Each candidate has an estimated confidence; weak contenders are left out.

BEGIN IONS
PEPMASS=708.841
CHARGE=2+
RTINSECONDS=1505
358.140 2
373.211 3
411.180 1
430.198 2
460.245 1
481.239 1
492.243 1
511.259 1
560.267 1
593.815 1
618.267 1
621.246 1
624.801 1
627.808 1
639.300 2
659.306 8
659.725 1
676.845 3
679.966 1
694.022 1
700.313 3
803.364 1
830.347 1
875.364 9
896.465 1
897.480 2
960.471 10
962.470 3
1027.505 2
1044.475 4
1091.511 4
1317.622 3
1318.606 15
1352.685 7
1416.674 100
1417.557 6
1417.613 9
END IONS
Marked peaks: 373.211: y3 +PEK | 960.471: y8 | 1091.511: y9 +M | 1317.622: y11 +PE | 659.306: y11^2+ | 830.347: b7 | 1044.475: b9 +TL | 676.845: parent-64^2+ | 1416.674: parent
Interpretation: VPEMPEM[Oxidation]TLPEK
ID confidence: high
Modified residues: oxidation on M7 | Calculated monoisotopic mass: 1415.6676 Da | Explained intensity: 63% | Backbone bonds with an ion: 5 of 11 | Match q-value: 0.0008 | Neutral mass: 1415.667 Da

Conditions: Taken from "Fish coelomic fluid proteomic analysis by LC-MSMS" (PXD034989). Conditions of this sample: organism: Oncorhynchus mykiss. Protease: trypsin. The experiment used timsTOF Pro as its mass spectrometer.